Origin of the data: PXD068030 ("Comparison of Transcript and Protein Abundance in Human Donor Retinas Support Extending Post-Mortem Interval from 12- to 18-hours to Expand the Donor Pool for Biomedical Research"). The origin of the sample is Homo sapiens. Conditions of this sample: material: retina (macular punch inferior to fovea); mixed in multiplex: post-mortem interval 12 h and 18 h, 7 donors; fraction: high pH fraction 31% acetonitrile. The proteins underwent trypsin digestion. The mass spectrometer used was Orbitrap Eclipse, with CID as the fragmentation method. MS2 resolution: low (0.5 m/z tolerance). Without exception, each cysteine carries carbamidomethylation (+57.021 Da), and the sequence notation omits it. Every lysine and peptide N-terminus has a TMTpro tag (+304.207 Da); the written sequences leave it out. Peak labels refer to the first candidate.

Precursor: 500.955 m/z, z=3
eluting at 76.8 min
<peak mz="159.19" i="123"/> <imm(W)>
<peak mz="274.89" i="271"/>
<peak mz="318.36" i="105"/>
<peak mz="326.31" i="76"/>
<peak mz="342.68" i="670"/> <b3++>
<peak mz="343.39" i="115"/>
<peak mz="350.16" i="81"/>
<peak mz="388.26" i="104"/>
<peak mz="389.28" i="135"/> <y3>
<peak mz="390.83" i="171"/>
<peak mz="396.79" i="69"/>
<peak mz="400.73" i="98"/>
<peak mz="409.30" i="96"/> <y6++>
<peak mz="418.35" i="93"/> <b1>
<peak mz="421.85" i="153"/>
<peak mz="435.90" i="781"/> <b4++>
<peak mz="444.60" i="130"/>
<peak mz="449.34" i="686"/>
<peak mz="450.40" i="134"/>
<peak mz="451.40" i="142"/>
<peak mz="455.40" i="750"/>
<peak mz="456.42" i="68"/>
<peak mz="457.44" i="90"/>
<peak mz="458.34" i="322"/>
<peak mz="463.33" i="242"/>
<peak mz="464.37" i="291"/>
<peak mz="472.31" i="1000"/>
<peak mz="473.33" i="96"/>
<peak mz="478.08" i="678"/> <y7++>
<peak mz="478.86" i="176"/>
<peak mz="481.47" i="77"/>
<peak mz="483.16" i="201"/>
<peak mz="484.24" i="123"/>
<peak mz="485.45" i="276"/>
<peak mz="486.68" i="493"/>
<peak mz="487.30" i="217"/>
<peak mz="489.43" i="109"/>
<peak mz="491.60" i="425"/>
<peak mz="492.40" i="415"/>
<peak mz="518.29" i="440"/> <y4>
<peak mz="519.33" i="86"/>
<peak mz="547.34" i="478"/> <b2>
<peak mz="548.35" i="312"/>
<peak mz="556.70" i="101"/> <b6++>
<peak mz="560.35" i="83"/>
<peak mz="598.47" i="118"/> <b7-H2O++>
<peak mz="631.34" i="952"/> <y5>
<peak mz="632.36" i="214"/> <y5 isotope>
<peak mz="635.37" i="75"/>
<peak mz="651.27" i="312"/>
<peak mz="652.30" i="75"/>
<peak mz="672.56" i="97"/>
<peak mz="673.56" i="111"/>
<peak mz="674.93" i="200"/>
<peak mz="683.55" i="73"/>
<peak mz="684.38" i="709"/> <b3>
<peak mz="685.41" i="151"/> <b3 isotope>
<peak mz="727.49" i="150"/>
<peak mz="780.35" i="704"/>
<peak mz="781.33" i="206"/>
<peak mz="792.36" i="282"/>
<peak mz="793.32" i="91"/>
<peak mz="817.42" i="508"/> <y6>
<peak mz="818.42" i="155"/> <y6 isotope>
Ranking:
  LEHWLETLR [0.99]
Molecular formula: C63[13C]7H110N16[15N]2O18
Theoretical neutral mass: 1499.8421 Da
Taxon: Homo sapiens
Order taken from the database: T7-R9